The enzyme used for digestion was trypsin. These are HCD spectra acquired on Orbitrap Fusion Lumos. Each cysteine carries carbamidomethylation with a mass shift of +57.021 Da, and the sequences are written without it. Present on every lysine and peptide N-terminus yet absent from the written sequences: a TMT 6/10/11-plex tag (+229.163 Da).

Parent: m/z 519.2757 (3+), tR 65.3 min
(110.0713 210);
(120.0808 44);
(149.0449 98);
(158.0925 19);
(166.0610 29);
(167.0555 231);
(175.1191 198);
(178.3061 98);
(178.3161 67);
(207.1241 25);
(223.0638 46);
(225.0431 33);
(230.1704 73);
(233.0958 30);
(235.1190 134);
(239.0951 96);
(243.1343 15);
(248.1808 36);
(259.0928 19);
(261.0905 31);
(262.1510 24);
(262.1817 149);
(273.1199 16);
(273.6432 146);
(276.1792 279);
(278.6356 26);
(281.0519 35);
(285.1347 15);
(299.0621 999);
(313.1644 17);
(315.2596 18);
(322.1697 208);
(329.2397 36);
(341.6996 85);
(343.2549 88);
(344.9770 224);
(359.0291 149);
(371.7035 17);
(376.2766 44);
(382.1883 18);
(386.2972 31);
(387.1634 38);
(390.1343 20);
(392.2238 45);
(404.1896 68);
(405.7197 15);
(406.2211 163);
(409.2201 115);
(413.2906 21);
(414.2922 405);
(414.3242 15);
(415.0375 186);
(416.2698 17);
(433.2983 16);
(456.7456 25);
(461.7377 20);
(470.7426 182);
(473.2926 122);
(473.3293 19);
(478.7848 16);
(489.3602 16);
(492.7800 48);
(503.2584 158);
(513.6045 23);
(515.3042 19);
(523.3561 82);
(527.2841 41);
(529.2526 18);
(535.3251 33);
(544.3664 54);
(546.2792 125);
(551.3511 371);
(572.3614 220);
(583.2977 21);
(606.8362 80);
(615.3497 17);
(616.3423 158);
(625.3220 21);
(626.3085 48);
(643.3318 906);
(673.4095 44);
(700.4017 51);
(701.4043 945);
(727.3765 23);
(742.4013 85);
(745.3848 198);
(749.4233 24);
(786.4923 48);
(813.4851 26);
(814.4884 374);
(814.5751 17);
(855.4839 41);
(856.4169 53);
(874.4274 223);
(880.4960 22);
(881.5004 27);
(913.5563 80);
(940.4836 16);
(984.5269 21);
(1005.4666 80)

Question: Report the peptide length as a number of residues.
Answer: 11 amino acid residues.

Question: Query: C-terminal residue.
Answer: Arginine, i.e. R.

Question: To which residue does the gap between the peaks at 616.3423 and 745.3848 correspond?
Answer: Difference 129.0425, in line with glutamate (E) (residue mass 129.0426).

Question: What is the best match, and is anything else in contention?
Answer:
- LAHMEELVNDR (confidence 99%)

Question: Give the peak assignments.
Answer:
| m/z | ion |
|---|---|
| 414.2922 | b2 |
| 551.3511 | b3 |
| 276.1792 | b3(2+) |
| 874.4274 | y7 |
| 110.0713 | H immonium |
| 745.3848 | y6 |
| 175.1191 | y1 |
| 470.7426 | b6(2+) |
| 406.2211 | b5(2+) |
| 503.2584 | y4 |
| 616.3423 | y5 |
| 343.2549 | b1 |
| 341.6996 | b4(2+) |
| 523.3561 | a3 |
| 1005.4666 | y8 |
| 230.1704 | tag ion |
| 404.1896 | y3 |
| 856.4169 | y7-H2O |
| 527.2841 | b7(2+) |
| 387.1634 | y3-NH3 |
| 386.2972 | a2 |
| 727.3765 | y6-H2O |
| 513.6045 | prec-NH3(3+) |
| 625.3220 | b9-NH3(2+) |
| 461.7377 | b6-H2O(2+) |
| 390.1343 | int. MEE |
| 158.0925 | y1-NH3 |
| 315.2596 | a1 |
| 273.1199 | y2-NH3 |
| 940.4836 | b6 |